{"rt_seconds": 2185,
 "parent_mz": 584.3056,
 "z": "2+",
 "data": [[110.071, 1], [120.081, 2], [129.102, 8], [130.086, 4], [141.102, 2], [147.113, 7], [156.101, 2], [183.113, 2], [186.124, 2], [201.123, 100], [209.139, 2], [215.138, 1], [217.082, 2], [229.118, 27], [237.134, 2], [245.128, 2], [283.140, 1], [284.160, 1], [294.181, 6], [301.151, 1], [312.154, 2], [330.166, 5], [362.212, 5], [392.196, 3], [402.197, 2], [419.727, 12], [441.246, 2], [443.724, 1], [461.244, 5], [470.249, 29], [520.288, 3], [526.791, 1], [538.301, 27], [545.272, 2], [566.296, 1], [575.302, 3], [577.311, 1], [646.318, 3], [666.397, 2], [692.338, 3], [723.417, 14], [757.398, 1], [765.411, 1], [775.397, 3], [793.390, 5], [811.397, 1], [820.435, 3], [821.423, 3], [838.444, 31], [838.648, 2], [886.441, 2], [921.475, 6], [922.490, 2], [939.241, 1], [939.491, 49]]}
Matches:
1. DITN[Deamidated]GKPFFK, 99%
Formula: C55H82N12O16; Calculated mass: 1166.5972 Da; Explained intensity: 89%; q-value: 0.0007; From protein: Fibrillin-1 (Fbn1, A6HPX0); Residues: 1019-1028; Residues whose order the peaks leave open: none
Explained peaks:
immonium F: 120.08
y1-H2O: 129.10
y1-NH3: 130.09
y1: 147.11
int GK: 186.12
a2: 201.12
int IT: 215.14
int TN[Deamidated]: 217.08
b2: 229.12
int PF: 245.13
y2: 294.18
int N[Deamidated]GK: 301.15
b3-H2O: 312.15
b3: 330.17
y6 2+: 362.21
int PFF: 392.20
int TN[Deamidated]GK: 402.20
y7 2+: 419.73
y3: 441.25
y8-H2O 2+: 461.24
y8 2+: 470.25
y4-H2O: 520.29
y9 2+: 526.79
y4: 538.30
prec-H2O 2+: 575.30
y5: 666.40
y6: 723.42
y7-NH3: 821.42
y7: 838.44
y8-H2O: 921.48
y8: 939.49

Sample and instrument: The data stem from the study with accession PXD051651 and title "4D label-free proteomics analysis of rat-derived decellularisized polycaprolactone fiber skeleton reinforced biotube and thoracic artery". The sample under study is from Rattus norvegicus. Recorded for this sample: material: decellularized polycaprolactone fiber reinforced biotube. The proteins underwent trypsin digestion. The peptide ions were fragmented by HCD; the mass spectrometer was Orbitrap Fusion.